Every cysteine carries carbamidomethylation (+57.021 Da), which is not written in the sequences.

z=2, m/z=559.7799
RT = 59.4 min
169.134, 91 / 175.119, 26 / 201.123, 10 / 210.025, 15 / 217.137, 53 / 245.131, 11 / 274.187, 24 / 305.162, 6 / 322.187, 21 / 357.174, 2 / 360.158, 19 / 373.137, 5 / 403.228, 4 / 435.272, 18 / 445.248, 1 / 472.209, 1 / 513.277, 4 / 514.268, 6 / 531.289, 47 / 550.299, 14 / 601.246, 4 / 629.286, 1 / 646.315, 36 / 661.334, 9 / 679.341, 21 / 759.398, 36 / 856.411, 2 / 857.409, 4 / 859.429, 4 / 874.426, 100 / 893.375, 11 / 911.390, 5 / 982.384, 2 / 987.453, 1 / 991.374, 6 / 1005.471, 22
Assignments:
* 175.119 = y1+
* 274.187 = y2+
* 403.228 = y3+
* 531.289 = y4+
* 646.315 = y5+
* 759.398 = y6+
* 874.426 = y7+
* 1005.471 = y8+
* 245.131 = b2+
* 360.158 = b3+
* 513.277 = y4-H2O+
* 629.286 = y5-NH3+
* 856.411 = y7-H2O+
* 987.453 = y8-H2O+
* 217.137 = a2+
* 357.174 = int. IDQ
* 373.137 = int. DQE
Best match: LMDIDQEVR
Chance of being right: 99%
Modifications: none
Calculated monoisotopic mass: 1117.5438 Da
Explained intensity: 61%
Protein match: Apolipoprotein B-100 (apoba, A0A1S3SQ44)
Species: Salmo salar
Observed mass: 1117.545 Da
Residues the ladder does not order: none

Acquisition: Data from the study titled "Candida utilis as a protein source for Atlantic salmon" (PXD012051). Sample source (organism): Salmo salar. Sample details: material: blood plasma. Proteins were proteolysed with trypsin. The spectra were recorded on Q Exactive.